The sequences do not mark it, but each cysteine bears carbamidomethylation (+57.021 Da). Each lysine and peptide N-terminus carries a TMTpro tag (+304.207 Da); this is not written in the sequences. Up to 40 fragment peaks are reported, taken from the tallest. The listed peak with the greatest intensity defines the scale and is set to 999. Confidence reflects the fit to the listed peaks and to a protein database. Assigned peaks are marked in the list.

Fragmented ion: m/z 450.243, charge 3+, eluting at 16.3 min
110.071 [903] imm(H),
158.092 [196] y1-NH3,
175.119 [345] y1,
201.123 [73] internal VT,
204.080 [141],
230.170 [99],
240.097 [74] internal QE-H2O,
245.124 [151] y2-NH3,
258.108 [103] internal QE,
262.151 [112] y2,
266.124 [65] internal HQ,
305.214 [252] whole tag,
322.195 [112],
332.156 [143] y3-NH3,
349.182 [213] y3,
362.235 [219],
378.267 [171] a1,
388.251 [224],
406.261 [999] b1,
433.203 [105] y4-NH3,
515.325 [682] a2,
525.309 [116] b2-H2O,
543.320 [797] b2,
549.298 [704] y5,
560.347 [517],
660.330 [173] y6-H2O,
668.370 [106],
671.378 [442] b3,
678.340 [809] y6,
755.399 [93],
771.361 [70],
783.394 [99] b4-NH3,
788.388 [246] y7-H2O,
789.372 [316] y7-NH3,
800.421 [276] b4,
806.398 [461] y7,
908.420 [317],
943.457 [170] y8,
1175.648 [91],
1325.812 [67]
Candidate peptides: {"THQEVTSSR": 0.99}
PTMs: only the fixed ones
Elemental formula: C49[13C]7H94N16[15N]2O20
Measured neutral mass: 1347.707 Da
Stretches of unproven order: V5-T6

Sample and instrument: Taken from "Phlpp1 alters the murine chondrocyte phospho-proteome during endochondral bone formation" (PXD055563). Species of origin: Mus musculus. Conditions of this sample: material: chondrocytes; extract: total protein (unenriched); fraction: 03. Proteins were digested with trypsin. MS/MS acquired on Orbitrap Fusion Lumos.